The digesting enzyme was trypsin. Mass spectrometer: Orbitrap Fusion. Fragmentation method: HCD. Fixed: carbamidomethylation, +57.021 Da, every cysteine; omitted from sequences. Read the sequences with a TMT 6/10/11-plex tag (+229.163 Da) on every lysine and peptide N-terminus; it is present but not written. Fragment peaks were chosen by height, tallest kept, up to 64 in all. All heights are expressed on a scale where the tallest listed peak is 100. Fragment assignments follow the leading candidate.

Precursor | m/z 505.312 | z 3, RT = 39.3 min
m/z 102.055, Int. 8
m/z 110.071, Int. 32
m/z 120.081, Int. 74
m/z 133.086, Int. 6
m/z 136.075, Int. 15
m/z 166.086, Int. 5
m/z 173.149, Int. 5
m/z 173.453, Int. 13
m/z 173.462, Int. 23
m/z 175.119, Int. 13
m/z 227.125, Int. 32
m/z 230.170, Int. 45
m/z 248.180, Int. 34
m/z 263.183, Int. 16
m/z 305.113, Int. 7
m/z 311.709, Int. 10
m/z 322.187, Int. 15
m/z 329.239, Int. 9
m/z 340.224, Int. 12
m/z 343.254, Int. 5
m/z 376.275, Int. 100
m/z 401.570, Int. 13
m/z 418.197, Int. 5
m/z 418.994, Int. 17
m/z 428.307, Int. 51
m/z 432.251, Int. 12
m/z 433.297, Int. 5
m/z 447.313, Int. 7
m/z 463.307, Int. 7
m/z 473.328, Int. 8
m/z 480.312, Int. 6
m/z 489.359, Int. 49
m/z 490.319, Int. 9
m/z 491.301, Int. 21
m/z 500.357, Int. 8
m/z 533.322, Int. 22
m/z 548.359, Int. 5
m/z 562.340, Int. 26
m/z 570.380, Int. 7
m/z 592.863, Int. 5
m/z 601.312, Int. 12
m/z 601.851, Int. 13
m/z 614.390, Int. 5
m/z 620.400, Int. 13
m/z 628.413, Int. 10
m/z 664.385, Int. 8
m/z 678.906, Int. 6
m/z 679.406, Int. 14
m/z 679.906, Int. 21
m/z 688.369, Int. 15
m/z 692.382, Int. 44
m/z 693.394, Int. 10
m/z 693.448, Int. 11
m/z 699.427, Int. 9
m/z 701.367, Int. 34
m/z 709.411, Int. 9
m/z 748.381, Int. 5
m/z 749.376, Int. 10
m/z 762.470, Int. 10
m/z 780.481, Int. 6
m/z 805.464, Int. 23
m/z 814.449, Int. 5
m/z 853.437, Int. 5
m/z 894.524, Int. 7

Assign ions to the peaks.
376.28 -> y1, 489.36 -> y2, 620.40 -> y3, 329.24 -> b1, 428.31 -> b2, 693.45 -> b5, 780.48 -> b6, 894.52 -> b7, 762.47 -> b6-H2O, 230.17 -> cleaved tag

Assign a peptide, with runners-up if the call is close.
VVPPASNMLK
Confidence: 99%

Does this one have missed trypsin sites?
The peptide contains none.

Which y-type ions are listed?
y1, y2 and y3.